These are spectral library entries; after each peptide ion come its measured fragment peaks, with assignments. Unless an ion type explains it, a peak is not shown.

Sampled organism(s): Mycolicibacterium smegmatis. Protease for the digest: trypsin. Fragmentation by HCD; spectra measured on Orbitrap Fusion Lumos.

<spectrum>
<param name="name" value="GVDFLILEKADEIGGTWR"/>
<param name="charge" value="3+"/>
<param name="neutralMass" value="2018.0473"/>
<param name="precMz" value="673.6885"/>
<masses>1487.779 1374.692 1330.679 1261.609 1243.595 1201.643 1132.568 1086.616 1004.474 933.440 931.981 874.468 818.411 800.934 744.392 735.387 689.368 687.850 631.309 576.286 566.788 532.273 519.265 489.268 462.244 444.206 419.190 391.196 376.185 374.242 371.227 272.123 263.101 261.158 235.106 227.174 199.179 175.118 159.091 157.096</masses>
<heights>16 86 119 132 18 41 144 25 410 251 340 123 176 237 509 45 299 341 145 1000 281 119 227 79 40 47 89 123 181 32 39 303 153 83 114 84 72 56 20 120</heights>
<annotation>"y13" "y12" "b12" "y11" "y11-H2O" "b11" "y10" "b10" "y9" "y8" "y16^2+" "y15^2+" "y7" "y14^2+" "y13^2+" "y13-H2O^2+" "y6" "y12^2+" "y11^2+" "y5" "y10^2+" "b5" "y4" "int(DFLI)" "y3" "int(EKAD)" "b4" "a4" "int(DFL)" "int(FLI)" "int(LEK)" "b3" "int(DF)" "int(FL)" "int(DF-CO)" "int(LI)" "int(LI-CO)" "y1" "W immonium" "b2"</annotation>
</spectrum>
Posterior probability: 0.99

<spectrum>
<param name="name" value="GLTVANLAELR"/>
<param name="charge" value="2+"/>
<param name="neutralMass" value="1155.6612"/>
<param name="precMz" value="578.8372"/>
<masses>885.508 786.444 715.407 601.363 488.282 272.159 254.149 201.122 173.128 171.112 143.117</masses>
<heights>251 1000 460 147 380 234 462 217 370 161 334</heights>
<annotation>"y8" "y7" "y6" "y5" "y4" "b3" "b3-H2O" "int(TV)" "int(TV-CO)" "b2" "a2"</annotation>
</spectrum>
Posterior probability: 0.99

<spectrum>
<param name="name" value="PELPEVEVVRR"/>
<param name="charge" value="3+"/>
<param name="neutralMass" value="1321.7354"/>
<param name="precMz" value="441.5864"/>
<masses>740.439 613.345 604.339 548.825 492.283 379.236 340.185 227.101 199.107 175.118</masses>
<heights>84 331 109 513 1000 127 114 572 398 247</heights>
<annotation>"y6-NH3" "y10^2+" "y10-H2O^2+" "y9^2+" "y8^2+" "y6^2+" "b3" "b2" "a2" "y1"</annotation>
</spectrum>
Posterior probability: 0.99